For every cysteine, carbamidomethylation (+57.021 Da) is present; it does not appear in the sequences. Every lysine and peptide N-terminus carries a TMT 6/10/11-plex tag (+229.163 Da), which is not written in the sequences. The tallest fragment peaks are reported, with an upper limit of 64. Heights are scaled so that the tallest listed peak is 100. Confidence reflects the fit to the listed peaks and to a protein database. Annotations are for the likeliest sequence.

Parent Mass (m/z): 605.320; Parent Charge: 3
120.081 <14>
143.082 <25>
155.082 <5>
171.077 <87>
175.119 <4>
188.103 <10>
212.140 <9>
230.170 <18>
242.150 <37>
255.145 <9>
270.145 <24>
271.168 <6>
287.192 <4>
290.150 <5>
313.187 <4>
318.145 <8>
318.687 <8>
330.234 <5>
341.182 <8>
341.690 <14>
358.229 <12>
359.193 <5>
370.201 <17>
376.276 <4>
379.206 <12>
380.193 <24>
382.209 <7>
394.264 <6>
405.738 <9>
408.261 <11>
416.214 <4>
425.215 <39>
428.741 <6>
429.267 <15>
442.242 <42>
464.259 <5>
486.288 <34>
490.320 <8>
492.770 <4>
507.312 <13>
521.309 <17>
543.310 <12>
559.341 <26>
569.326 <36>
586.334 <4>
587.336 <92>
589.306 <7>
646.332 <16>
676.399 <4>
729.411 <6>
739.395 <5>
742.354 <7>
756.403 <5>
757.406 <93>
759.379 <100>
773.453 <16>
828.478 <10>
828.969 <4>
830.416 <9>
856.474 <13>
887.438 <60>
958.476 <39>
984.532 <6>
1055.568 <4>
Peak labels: y7 759.379, b7 757.406, b5 587.336, internal P[+15.9949]G 171.077, y9 887.438, y4 442.242, y4-NH3 425.215, y10 958.476, b5-H2O 569.326, b4 486.288, a5 559.341, internal AA 143.082, y7²⁺ 380.193, internal P[+15.9949]GV 270.145, cleaved tag 230.170, y6 646.332, b3 429.267, imm F 120.081, b8 856.474, b2 358.229, a8 828.478, y8 830.416, y2-NH3 255.145, internal P[+15.9949]GF 318.145, internal P[+15.9949]GVA 341.182, y5 589.306, y7-NH3 742.354, b10 984.532, a7 729.411, internal GP 155.082, b7-H2O 739.395, a2 330.234, b1 287.192, b11 1055.568, y1 175.119
Proposed peptide: GAAGTP[+15.9949]GVAGAP[+15.9949]GFP[+15.9949]GPR (prob. 0.70); or other (prob. 0.30)
Measured neutral mass: 1812.938 Da

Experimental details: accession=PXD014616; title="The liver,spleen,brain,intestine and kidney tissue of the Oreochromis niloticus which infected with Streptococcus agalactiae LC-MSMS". Taxon: Oreochromis niloticus niloticus. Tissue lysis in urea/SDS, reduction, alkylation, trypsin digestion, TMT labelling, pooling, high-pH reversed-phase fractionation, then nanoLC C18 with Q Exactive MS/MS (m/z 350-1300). Sample details: fraction: 5. Digestion protease: trypsin. Run on Q Exactive, fragmented with HCD.